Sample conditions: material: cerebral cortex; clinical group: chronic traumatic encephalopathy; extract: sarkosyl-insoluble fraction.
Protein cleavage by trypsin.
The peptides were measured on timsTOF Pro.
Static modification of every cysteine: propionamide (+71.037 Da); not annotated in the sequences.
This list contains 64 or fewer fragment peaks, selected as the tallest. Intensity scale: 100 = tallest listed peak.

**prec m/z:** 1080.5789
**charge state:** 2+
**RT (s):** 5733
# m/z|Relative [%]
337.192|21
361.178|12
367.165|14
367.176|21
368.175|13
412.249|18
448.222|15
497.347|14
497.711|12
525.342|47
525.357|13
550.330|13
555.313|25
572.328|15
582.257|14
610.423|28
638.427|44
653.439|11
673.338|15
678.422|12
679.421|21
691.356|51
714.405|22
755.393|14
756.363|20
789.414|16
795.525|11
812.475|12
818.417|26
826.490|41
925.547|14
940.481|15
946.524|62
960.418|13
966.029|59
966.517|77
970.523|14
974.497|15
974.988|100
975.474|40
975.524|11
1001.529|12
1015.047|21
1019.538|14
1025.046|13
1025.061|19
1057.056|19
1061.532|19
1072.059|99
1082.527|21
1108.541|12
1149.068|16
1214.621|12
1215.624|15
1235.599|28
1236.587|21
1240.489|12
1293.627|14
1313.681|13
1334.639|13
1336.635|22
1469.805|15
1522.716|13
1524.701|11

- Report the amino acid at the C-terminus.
  Asparagine (N).

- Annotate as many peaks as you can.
  y3	367.176
y6	691.356
y8	946.524
y9	1061.532
y10	1235.599
y11	1334.639
y13	1522.716
y14²⁺	818.417
y17²⁺	974.497
b4	412.249
b5	525.342
b6	638.427
b8	826.490
b9	925.547
b11	1214.621
b12	1313.681
b13	1469.805
b17²⁺	966.029
b7-NH3	678.422
a5	497.347
p-NH3²⁺	1072.059
b11 isotope	1215.624

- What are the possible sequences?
  1) VLAQLLGMVCDVRPQVHPN (confidence 0.99)

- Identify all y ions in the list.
  y3, y6, y8, y9, y10, y11, y13, y14 and y17.

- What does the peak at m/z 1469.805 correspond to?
  m/z 1469.805 is b13: the first 13 residues (VLAQLLGMVCDVR), charge 1+.